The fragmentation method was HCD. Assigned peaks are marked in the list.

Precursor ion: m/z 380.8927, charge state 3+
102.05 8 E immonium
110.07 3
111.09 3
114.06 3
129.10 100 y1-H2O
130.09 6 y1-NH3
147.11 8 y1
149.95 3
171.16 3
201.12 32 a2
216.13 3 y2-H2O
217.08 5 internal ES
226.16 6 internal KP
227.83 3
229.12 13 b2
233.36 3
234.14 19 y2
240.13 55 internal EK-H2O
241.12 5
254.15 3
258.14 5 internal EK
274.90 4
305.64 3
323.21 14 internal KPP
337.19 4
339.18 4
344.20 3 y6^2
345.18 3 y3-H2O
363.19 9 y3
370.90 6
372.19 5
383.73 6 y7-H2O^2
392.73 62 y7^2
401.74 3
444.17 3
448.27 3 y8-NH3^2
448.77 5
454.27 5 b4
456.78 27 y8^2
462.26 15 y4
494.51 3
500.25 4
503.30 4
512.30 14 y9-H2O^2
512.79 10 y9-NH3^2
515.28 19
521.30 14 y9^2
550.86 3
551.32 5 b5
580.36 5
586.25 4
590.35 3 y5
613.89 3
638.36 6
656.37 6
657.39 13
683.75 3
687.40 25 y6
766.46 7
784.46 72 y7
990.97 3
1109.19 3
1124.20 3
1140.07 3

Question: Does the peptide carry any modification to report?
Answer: The answer is no.

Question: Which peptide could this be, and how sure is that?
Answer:
- VEKPPKVESK 99%